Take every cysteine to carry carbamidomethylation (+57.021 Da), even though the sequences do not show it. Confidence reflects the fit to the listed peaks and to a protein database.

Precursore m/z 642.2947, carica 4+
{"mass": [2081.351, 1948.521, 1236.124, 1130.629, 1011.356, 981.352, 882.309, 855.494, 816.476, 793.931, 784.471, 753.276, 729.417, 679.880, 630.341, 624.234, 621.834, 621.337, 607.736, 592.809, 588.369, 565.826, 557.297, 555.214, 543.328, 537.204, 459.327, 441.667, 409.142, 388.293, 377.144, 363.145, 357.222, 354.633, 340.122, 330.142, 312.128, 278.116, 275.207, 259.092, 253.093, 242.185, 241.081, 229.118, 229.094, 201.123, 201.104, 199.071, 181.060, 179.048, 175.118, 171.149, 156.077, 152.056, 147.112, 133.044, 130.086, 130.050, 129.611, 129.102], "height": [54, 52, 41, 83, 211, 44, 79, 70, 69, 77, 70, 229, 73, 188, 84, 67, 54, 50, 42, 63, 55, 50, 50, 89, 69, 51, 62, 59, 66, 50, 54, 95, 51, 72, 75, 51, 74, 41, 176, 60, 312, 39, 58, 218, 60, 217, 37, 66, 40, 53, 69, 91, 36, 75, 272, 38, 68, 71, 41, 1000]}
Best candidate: DHSSQS(ph)EEEVVEGEKEVEALKK
Confidence in the match: 0.75
Not ruled out: DHSS(ph)QSEEEVVEGEKEVEALKK (0.25)
The site of the modification is ambiguous.
Assigned peaks, taking the likeliest candidate:
129.102: y1-H2O
130.086: y1-NH3
147.112: y1
201.123: int(EV-CO)
229.118: int(EV)
241.081: int(EE-H2O)
242.185: int(LK)
253.093: b2
259.092: int(EE)
275.207: y2
278.116: b5^2+
312.128: a3
340.122: b3
377.144: b7-H3PO4^2+
388.293: y3
409.142: b4-H2O
441.667: b8-H3PO4^2+
459.327: y4
537.204: b5-H2O
555.214: b5
565.826: y10^2+
588.369: y5
621.337: y11-H2O^2+
621.834: y11-NH3^2+
624.234: b6-H3PO4
630.341: y11^2+
679.880: y12^2+
729.417: y13^2+
753.276: b7-H3PO4
793.931: y14^2+
816.476: y7
882.309: b8-H3PO4
1011.356: b9-H3PO4
1130.629: y10

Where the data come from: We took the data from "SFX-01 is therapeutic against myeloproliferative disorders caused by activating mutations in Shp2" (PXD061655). Species of origin: Mus musculus. Sample conditions: material: CD11b+ myeloid bone marrow cells; genotype: Ptpn11 D61G heterozygous; time: 2 h; medium: serum-free medium; extract: TiO2-enriched phosphopeptides. The digesting enzyme was trypsin. Note that the instrument was Q Exactive.